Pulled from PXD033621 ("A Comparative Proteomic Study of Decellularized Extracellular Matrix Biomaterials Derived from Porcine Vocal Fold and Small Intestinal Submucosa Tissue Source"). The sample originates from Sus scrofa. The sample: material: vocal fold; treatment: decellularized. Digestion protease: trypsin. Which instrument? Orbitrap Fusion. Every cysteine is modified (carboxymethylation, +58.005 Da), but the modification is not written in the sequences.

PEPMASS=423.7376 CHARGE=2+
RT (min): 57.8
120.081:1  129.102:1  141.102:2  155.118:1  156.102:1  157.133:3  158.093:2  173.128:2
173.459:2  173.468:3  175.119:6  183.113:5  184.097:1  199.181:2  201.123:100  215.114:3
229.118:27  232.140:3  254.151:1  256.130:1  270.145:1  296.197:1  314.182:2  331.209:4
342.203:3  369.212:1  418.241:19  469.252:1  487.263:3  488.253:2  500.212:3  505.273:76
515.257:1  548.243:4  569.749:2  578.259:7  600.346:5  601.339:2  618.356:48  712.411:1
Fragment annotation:
158.093	y_1-NH3
175.119	y_1
201.123	a_2
215.114	y_2-NH3
229.118	b_2
232.140	y_2
314.182	y_3-NH3
331.209	y_3
342.203	b_3
418.241	y_4
487.263	y_5-H2O
505.273	y_5
600.346	y_6-H2O
618.356	y_6
Best hit: DLLSSVGR
Probability: 0.99
Alternatives: none
Mods: none; Formula: C35H63N11O13; Precursor mass error: -0.0 ppm; Explained intensity: 85%; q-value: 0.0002; From protein: Annexin (ANXA7, A0A8D1H0T0); Position in protein: 468-475